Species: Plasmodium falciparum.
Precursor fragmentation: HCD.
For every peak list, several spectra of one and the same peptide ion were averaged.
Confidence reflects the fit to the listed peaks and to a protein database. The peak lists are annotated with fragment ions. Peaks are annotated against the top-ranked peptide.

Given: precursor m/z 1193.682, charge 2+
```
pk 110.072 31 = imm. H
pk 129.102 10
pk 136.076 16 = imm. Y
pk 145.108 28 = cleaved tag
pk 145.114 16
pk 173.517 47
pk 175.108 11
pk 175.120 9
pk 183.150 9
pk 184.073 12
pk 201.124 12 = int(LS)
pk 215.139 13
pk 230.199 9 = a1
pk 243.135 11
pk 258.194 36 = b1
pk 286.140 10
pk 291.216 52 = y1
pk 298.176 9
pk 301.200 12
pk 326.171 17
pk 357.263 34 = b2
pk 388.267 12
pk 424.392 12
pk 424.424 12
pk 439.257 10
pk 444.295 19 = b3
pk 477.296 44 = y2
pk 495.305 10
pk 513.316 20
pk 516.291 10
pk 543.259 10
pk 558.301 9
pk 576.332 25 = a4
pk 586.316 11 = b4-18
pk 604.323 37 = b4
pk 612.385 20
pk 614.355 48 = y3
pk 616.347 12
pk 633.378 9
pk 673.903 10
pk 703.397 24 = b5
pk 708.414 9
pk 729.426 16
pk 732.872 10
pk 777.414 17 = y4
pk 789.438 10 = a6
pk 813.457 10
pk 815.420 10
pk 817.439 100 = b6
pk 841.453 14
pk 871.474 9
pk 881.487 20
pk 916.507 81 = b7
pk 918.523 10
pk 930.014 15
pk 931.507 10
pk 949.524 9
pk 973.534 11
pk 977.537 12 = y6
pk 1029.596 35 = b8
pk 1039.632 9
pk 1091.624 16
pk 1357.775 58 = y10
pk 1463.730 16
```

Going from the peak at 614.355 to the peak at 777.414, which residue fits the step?
Taking the difference yields 163.059, in agreement with tyrosine (Y), residue mass 163.063.

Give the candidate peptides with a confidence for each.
{"(+144.10)-LVSC(+57.02)VNVIPGILSLYHWK(+144.10)": "99%"}

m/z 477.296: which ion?
The peak at m/z 477.296 is assigned to y2, which represents the last 2 residues (WK), charge 1+.

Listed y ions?
y1, y2, y3, y4, y6 and y10.

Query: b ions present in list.
b1, b2, b3, b4, b5, b6, b7 and b8.